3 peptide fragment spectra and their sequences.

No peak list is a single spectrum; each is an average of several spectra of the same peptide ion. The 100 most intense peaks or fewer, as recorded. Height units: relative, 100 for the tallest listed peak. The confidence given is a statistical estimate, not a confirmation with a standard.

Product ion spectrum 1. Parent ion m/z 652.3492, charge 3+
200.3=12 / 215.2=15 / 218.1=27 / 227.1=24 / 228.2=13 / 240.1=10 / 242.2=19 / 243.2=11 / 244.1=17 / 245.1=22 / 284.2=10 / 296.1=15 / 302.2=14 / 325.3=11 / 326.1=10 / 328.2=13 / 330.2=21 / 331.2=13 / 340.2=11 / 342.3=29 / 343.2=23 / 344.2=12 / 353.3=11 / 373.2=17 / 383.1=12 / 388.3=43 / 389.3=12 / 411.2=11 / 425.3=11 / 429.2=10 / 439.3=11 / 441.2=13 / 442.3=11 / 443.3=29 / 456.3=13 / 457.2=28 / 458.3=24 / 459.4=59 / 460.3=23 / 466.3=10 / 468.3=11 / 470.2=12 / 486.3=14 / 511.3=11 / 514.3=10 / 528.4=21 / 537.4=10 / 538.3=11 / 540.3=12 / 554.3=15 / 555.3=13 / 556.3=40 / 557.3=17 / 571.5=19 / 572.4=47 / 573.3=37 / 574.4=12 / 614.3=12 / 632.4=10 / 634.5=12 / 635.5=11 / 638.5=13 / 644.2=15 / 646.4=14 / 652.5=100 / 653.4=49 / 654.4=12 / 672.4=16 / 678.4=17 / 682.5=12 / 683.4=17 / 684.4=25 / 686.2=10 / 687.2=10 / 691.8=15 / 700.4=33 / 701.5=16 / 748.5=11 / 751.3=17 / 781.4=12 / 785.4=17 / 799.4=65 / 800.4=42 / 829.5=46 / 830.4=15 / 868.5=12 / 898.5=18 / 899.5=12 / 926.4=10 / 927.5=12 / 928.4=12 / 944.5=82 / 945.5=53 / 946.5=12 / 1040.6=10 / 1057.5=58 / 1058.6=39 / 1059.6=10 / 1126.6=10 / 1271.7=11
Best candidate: LIN(deam)DVQDVLDEQLAGLAK [99%]
Elemental formula: C85H143N21O31 | Theoretical neutral mass: 1954.0259 Da | Matched intensity: 47% | Bonds covered: 15 of 17 | Organism: Escherichia coli
Matched peaks: 218.1 = y2; 227.1 = b2; 331.2 = y3; 342.3 = b3; 388.3 = y4; 389.3 = y4 M+1; 457.2 = b4; 459.4 = y5; 460.3 = y5 M+1; 538.3 = b5-H2O; 556.3 = b5; 557.3 = b5 M+1; 572.4 = y6; 646.4 = p-H2O 3+; 682.5 = y7-H2O; 683.4 = y7-NH3 or b12-H2O 2+; 684.4 = b6; 700.4 = y7; 701.5 = y7 M+1; 781.4 = b7-H2O; 799.4 = b7; 800.4 = b7 M+1; 829.5 = y8; 830.4 = y8 M+1; 898.5 = b8; 899.5 = b8 M+1; 944.5 = y9; 945.5 = y9 M+1; 1057.5 = y10; 1058.6 = y10 M+1; 1126.6 = b10; 1271.7 = y12

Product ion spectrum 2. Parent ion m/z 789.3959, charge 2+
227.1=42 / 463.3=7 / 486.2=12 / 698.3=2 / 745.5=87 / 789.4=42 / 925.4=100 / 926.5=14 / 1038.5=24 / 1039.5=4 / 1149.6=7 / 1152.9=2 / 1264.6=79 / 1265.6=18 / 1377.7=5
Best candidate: EAIPELPTFEEFR [90%]
Elemental formula: C73H108N16O23 | Theoretical neutral mass: 1576.7773 Da | Matched intensity: 58% | Bonds covered: 4 of 12 | Organism: Escherichia coli
Matched peaks: 463.3 = y7 2+; 925.4 = y7; 926.5 = y7 M+1; 1038.5 = y8; 1039.5 = y8 M+1; 1149.6 = y9-H2O; 1264.6 = y10; 1265.6 = y10 M+1; 1377.7 = y11

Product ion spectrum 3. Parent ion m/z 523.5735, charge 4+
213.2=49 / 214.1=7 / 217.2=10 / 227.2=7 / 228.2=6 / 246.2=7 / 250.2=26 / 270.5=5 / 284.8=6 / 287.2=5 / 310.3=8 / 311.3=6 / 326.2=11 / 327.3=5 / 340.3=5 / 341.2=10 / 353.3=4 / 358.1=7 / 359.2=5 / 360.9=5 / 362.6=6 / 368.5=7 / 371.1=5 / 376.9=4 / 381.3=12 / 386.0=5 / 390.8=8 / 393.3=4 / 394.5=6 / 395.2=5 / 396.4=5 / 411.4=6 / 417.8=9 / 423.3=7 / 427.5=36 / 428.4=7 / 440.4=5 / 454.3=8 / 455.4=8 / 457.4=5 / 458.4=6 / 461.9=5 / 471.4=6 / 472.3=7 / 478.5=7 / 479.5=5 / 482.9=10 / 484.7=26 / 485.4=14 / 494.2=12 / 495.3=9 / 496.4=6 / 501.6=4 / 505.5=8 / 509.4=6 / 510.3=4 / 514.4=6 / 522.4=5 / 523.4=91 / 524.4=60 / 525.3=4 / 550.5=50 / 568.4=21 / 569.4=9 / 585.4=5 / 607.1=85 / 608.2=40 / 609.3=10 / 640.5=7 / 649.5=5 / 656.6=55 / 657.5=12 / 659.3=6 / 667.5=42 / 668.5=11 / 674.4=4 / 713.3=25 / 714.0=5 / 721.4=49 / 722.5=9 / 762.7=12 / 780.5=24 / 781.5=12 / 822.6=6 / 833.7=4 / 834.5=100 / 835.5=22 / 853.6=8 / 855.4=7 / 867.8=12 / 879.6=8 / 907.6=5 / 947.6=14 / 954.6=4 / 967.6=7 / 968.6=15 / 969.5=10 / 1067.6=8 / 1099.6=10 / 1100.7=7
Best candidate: ATGKPLVLVLMN(deam)GRPLALVK [99%]
Elemental formula: C96H171N25O24S | Theoretical neutral mass: 2090.2650 Da | Matched intensity: 37% | Bonds covered: 10 of 19 | Organism: Escherichia coli
Matched peaks: 246.2 = y2; 341.2 = b4-NH3 or y3-H2O; 390.8 = b8 2+; 427.5 = y8 2+; 455.4 = b5; 484.7 = y9 2+ or b14 3+; 550.5 = y10 2+; 568.4 = b6; 569.4 = b6 M+1; 607.1 = y11 2+; 656.6 = y12 2+; 667.5 = b7; 668.5 = b7 M+1; 713.3 = y13 2+; 762.7 = y14 2+; 780.5 = b8; 781.5 = b8 M+1; 853.6 = y8; 867.8 = y16 2+; 879.6 = b9; 968.6 = y9; 969.5 = y9 M+1; 1099.6 = y10; 1100.7 = y10 M+1

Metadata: Species of origin: Escherichia coli. Frag. method: HCD. Expect fragment mass errors of up to 0.5 m/z.